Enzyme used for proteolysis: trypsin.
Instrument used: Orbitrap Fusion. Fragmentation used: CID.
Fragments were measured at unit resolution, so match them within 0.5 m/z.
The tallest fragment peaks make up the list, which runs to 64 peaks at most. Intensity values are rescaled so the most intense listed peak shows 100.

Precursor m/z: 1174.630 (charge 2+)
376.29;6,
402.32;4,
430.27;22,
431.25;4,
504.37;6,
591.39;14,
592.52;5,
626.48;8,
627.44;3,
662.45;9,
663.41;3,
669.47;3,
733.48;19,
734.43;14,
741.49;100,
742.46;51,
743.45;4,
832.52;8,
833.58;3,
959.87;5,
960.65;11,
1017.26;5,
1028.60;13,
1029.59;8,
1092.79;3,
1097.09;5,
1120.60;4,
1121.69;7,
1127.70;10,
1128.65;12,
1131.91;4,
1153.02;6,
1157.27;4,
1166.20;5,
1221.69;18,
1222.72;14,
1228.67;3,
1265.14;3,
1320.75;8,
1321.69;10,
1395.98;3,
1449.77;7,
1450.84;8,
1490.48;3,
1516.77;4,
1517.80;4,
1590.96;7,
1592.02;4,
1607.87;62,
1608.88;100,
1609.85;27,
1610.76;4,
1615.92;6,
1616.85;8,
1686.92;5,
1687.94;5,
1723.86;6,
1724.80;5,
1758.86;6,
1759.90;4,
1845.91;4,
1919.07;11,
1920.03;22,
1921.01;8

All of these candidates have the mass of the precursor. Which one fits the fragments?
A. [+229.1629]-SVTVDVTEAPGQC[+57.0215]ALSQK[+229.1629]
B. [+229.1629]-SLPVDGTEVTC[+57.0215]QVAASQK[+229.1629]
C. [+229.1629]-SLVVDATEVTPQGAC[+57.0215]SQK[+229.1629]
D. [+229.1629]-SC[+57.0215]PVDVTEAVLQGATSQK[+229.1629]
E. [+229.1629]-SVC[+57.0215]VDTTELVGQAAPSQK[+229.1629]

Candidate B: [+229.1629]-SLPVDGTEVTC[+57.0215]QVAASQK[+229.1629].

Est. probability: 0.99
What each peak is: y1 376.29 | a2 402.32 | b2 430.27 | b2 isotope 431.25 | y2 504.37 | y3 591.39 | y3 isotope 592.52 | b4 626.48 | b4 isotope 627.44 | y4 662.45 | y4 isotope 663.41 | y5 733.48 | b5 741.49 | b5 isotope 742.46 | y6 832.52 | y6 isotope 833.58 | y7 960.65 | b8 1028.60 | b8 isotope 1029.59 | y8 1120.60 | b9 1127.70 | y9 1221.69 | y9 isotope 1222.72 | b10 1228.67 | y10 1320.75 | y11 1449.77 | y11 isotope 1450.84 | b12 1516.77 | b12 isotope 1517.80 | y13-17 1590.96 | y13-17 isotope 1592.02 | y13 1607.87 | b13 1615.92 | b14 1686.92 | b14 isotope 1687.94 | y16 1919.07